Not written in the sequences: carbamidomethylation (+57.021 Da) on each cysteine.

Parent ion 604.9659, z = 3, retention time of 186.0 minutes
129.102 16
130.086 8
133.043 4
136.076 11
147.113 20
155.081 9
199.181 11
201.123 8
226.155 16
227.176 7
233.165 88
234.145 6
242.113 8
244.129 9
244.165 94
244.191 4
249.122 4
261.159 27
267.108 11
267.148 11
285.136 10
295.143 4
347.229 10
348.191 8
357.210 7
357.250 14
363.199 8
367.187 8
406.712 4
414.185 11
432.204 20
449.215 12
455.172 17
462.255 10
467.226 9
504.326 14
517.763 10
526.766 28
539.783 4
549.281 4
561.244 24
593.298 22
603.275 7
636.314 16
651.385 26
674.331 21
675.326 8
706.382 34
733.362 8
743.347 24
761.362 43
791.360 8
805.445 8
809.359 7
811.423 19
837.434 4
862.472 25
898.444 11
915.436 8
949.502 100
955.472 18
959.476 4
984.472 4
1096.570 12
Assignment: FFHELSPGSCFFLPK
Certainty: 99%
Molecular formula: C88H121N19O21S | Mass error: +3.0 ppm | Matched intensity: 51% | Species: Homo sapiens | Neutral mass: 1811.876 Da
Peaks accounted for:
129.102 16 y1-H2O
130.086 8 y1-NH3
133.043 4 immonium C(cam)
136.076 11 unknown
147.113 20 y1
155.081 9 int(PG)
199.181 11 unknown
201.123 8 int(LS)
226.155 16 y2-H2O
227.176 7 unknown
233.165 88 unknown
234.145 6 unknown
242.113 8 int(SPG)
244.129 9 unknown
244.165 94 y2
244.191 4 unknown
249.122 4 unknown
261.159 27 unknown
267.108 11 int(HE)
267.148 11 a2
285.136 10 int(FH)
295.143 4 b2
347.229 10 unknown
348.191 8 unknown
357.210 7 unknown
357.250 14 y3
363.199 8 unknown
367.187 8 unknown
406.712 4 unknown
414.185 11 unknown
432.204 20 b3
449.215 12 b8-H2O 2+
455.172 17 int(CFF)
462.255 10 unknown
467.226 9 int(HELS)
504.326 14 unknown
517.763 10 y9-H2O 2+
526.766 28 y9 2+
539.783 4 unknown
549.281 4 unknown
561.244 24 b4
593.298 22 unknown
603.275 7 unknown
636.314 16 unknown
651.385 26 y5
674.331 21 b5
675.326 8 unknown
706.382 34 unknown
733.362 8 a6
743.347 24 b6-H2O
761.362 43 b6
791.360 8 unknown
805.445 8 unknown
809.359 7 unknown
811.423 19 y6
837.434 4 unknown
862.472 25 unknown
898.444 11 y7
915.436 8 b8
949.502 100 unknown
955.472 18 y8
959.476 4 unknown
984.472 4 unknown
1096.570 12 unknown
Probably co-isolated: LFSGVLMDLSK (2+, m/z 605.33): y2 234.145 | b2 261.159 | y3 347.229 | b3 348.191 | y4 462.255 | y5 593.298 | y6 706.382 | y7 805.445 | y8 862.472 | y9 949.502 | y10 1096.570

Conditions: Species: Homo sapiens. Recorded for this sample: material: peripheral blood mononuclear cell nuclear extract; treatment: none (nuclear proteome); extract: nuclear extract, FASP digest; method: label-free, SAX fractionation; fraction: SAX pH 5. Precursor fragmentation: HCD.